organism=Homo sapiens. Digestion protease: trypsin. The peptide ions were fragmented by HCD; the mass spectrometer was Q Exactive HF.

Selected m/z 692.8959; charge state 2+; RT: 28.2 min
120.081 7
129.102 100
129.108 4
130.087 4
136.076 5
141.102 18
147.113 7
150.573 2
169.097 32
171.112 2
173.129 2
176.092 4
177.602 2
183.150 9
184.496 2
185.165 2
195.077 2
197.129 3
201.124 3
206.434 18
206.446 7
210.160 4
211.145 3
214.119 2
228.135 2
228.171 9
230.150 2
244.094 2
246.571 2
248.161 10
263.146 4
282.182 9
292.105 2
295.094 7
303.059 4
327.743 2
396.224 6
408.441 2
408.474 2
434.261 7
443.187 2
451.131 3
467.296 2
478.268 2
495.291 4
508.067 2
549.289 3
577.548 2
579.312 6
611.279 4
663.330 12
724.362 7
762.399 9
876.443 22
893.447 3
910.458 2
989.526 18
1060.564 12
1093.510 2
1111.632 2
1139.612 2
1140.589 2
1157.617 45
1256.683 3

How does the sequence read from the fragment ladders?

Charge 2+ and m/z 692.8959 put the neutral mass of the precursor at 1383.777 Da.

Stepping through the y ions from the C-terminus, beginning from water plus a proton (19.018):
y1 147.113: +128.095 = K
y2 248.161: +101.048 = T
y4 434.261: +186.100 = a gap that may be S + V (this step gives no order)
y5 549.289: +115.028 = D
y6 663.330: +114.041 = N
y7 762.399: +99.069 = V
y8 876.443: +114.044 = N
y9 989.526: +113.083 = L/I
y10 1060.564: +71.038 = A
y11 1157.617: +97.053 = P
y12 1256.683: +99.066 = V
The gap from the last y ion to the whole peptide (MH+) is 128.10, which corresponds to K

From these steps alone: KVPALNVND[186.100 Da]TK. L stands for leucine or isoleucine, which have the same mass.

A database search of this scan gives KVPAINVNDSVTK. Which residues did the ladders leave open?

186.100 Da is SV, whose residues add up to 186.100.
Whole peptide: calculated 1383.772 Da, measured 1383.777.

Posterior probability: 99%
Ions assigned:
129.102	y1-18
130.087	y1-17
147.113	y1
210.160	b2-18
211.145	b2-17
228.171	b2
230.150	y2-18
248.161	y2
282.182	internal PAI
396.224	internal PAIN
434.261	y4
443.187	internal NVND
495.291	internal PAINV
549.289	y5
579.312	y11^2+
663.330	y6
762.399	y7
876.443	y8
989.526	y9
1060.564	y10
1139.612	y11-18
1140.589	y11-17
1157.617	y11
1256.683	y12